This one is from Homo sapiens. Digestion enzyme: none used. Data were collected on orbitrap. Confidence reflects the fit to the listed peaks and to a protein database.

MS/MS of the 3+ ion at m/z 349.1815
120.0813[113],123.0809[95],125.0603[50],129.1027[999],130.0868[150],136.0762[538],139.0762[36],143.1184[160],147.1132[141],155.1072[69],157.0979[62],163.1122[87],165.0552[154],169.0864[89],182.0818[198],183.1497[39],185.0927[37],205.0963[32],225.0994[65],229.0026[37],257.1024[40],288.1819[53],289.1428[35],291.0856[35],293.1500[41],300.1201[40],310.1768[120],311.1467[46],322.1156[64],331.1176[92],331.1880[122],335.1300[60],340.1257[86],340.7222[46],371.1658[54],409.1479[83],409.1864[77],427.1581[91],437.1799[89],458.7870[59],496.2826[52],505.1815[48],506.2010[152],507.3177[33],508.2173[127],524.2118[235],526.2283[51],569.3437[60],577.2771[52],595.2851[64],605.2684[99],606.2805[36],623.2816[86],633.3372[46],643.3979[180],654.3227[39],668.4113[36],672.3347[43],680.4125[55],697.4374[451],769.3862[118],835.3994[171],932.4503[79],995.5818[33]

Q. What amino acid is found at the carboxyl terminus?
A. Tyrosine [Y].

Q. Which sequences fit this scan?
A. LPSDHSVKY - 99%

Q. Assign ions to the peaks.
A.
imm. Y	136.0762
y1	182.0818
y7	835.3994
y2	310.1768
y8	932.4503
y4	496.2826
y5	633.3372
y2-NH3	293.1500
a2	183.1497